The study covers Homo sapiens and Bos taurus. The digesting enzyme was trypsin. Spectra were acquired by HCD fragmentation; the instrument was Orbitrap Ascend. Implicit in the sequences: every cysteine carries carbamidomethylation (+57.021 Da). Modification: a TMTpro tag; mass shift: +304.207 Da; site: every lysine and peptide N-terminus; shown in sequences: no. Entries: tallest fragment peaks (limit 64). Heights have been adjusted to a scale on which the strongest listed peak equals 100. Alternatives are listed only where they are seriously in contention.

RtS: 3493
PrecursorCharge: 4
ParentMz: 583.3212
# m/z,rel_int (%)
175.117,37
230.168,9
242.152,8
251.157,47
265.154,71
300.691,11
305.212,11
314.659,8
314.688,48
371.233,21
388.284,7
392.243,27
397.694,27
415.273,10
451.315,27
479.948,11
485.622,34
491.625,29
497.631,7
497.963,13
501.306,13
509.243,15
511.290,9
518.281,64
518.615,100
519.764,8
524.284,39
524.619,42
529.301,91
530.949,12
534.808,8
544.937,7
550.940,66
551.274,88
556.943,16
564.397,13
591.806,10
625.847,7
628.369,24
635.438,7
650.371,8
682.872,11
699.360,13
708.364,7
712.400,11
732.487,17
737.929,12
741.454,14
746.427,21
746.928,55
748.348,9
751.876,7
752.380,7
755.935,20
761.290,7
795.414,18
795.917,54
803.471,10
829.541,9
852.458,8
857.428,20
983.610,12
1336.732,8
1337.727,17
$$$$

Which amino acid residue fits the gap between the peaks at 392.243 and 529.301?
Observed 137.058, residue mass 137.059, matched to histidine (H).

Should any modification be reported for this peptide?
Yes. Modification(s): phosphorylation on S9.

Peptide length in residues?
Number of residues: 16.

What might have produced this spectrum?
SHVLPEGRS[+79.9663]PGPPALK
ID confidence: very strong, 99%

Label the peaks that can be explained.
- b2++, 265.154
- intact tag, 305.212
- b3++, 314.688
- b4++, 371.233
- b1, 392.243
- y5++, 415.273
- y1, 451.315
- a2, 501.306
- b2-H2O, 511.290
- b2, 529.301
- y2, 564.397
- b3, 628.369
- y3, 635.438
- y4, 732.487
- b4, 741.454
- y12-H3PO4++, 746.427
- y12++, 795.414
- y5, 829.541
- y7, 983.610

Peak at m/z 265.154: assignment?
What appears at m/z 265.154 is b2++, namely the first 2 residues (SH), charge 2+.

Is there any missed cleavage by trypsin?
1, on the C-terminal side of R8.